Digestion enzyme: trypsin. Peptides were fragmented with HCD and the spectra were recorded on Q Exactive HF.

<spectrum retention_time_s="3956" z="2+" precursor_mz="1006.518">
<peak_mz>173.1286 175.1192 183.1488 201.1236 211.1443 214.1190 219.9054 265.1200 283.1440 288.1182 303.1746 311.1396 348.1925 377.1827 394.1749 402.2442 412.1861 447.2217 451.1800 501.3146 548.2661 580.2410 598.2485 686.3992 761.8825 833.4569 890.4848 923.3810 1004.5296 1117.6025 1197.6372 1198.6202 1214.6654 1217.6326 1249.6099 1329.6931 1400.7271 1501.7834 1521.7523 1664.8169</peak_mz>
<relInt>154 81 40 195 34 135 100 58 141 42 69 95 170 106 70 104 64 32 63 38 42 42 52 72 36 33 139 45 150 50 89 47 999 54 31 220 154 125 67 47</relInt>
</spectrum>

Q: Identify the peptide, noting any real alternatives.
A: TVFYTADPINGFNAVVQR (confidence 0.99)

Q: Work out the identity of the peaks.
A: a2 = 173.1286 | y1 = 175.1192 | int. PI-CO = 183.1488 | b2 = 201.1236 | int. PI = 211.1443 | int. YT = 265.1200 | int. FY-CO = 283.1440 | int. TAD = 288.1182 | y2 = 303.1746 | int. FY = 311.1396 | b3 = 348.1925 | int. FYT-H2O = 394.1749 | y3 = 402.2442 | int. FYT = 412.1861 | int. YTAD = 451.1800 | y4 = 501.3146 | y6 = 686.3992 | y7 = 833.4569 | y8 = 890.4848 | y9 = 1004.5296 | y10 = 1117.6025 | y11-NH3 = 1197.6372 | y11 = 1214.6654 | y12 = 1329.6931 | y13 = 1400.7271 | y14 = 1501.7834

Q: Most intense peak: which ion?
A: m/z: 1214.6654 | Ion: y11 | Description: the last 11 residues (PINGFNAVVQR), charge 1+

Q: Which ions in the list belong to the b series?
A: b2 and b3.

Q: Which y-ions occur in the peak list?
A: y1, y2, y3, y4, y6, y7, y8, y9, y10, y11, y12, y13 and y14.

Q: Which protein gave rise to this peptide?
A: IP04416p (CG15007, Q4V4U0), residues 99 to 116; it is shared, with other genes numbering 1.